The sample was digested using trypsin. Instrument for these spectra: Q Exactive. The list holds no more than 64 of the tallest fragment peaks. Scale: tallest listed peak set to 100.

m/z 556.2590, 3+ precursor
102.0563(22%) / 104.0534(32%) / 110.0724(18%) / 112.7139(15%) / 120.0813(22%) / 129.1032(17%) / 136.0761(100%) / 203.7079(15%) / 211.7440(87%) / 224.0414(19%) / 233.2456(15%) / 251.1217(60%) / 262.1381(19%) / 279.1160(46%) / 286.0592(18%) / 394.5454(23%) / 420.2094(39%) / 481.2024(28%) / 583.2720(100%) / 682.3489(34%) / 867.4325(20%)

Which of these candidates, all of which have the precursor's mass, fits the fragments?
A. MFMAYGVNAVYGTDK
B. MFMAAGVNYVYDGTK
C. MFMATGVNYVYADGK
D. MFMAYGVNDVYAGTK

A = MFMAYGVNAVYGTDK. Matching the b and y ions to the spectrum gives 7 for A, 5 for B, 2 for C and 3 for D.

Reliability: 99%
Matched peaks: 104.05 immonium M | 120.08 immonium F | 129.10 y1-H2O | 136.08 immonium Y | 251.12 a2 | 262.14 y2 | 279.12 b2 | 420.21 y4 | 481.20 b4 | 583.27 y5 | 682.35 y6 | 867.43 y8